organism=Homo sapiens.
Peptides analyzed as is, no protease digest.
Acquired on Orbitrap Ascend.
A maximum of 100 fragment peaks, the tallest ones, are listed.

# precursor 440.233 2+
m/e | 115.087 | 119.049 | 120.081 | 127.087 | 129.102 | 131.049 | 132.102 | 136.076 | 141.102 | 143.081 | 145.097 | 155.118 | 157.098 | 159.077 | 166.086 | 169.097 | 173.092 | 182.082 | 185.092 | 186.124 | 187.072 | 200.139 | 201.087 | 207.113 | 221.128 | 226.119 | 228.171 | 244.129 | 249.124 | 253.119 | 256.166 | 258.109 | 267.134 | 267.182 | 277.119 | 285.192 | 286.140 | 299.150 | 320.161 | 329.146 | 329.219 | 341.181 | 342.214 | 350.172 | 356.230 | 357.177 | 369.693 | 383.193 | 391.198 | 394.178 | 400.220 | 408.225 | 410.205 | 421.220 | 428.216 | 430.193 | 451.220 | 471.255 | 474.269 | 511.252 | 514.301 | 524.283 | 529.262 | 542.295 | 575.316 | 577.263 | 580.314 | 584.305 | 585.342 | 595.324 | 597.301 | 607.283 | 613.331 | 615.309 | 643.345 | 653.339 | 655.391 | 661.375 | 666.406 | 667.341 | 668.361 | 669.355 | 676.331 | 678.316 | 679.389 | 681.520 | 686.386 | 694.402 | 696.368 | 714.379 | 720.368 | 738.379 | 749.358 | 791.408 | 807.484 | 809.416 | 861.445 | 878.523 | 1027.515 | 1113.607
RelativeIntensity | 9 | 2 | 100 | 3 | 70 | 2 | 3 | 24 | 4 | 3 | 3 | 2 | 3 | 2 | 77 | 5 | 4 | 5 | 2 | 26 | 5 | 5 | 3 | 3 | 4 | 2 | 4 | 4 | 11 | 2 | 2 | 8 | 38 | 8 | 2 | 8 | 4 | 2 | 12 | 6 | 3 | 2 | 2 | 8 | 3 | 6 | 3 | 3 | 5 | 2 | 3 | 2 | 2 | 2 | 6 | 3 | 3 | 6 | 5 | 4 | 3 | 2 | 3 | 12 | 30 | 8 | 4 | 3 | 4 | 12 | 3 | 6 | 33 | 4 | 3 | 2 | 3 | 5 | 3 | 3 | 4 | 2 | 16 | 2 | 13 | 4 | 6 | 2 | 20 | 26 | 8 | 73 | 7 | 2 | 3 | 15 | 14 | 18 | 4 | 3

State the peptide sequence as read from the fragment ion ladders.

Precursor m/z 440.233 at 2+ works out to 878.451 Da neutral mass.

b series, N-terminal residue first, counted from a proton (1.007):
b2 186.124: +185.117 = a gap that fits G + K (order open)
b3 285.192: +99.068 = V
b4 342.214: +57.022 = G
b5 471.255: +129.041 = E
b6 542.295: +71.040 = A
b7 613.331: +71.036 = A
b8 714.379: +101.048 = T
Spacing between the final b ion and MH+ minus water: 147.07 = F

Partial sequence: [185.117]VGEAATF.

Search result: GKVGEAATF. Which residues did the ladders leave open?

185.117: GK, 185.116 by calculation
Peptide mass: 878.450 Da (calculated).

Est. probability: 99%
Fragment assignments: 120.081: imm(F), 166.086: y1, 129.102: internal VG-CO, 267.134: y2, 613.331: b7, 714.379: b8, 186.124: b2, 696.368: b8-H2O, 676.331: y7-H2O, 542.295: b6, 595.324: b7-H2O, 320.161: y3-H2O, 249.124: y2-H2O, 115.087: internal AA-CO, 285.192: b3, 258.109: internal GEA, 577.263: y6-H2O, 267.182: b3-H2O, 357.177: internal VGEA, 471.255: b5, 329.146: internal GEAA, 686.386: a8, 169.097: b2-NH3, 391.198: y4-H2O, 187.072: internal GE, 286.140: internal VGE, 228.171: internal KV, 244.129: internal AAT, 173.092: internal AT, 143.081: internal AA, 514.301: a6, 157.098: internal VG, 145.097: internal AT-CO, 201.087: internal EA, 524.283: b6-H2O, 342.214: b4, 159.077: internal GE-CO, 226.119: internal AAT-H2O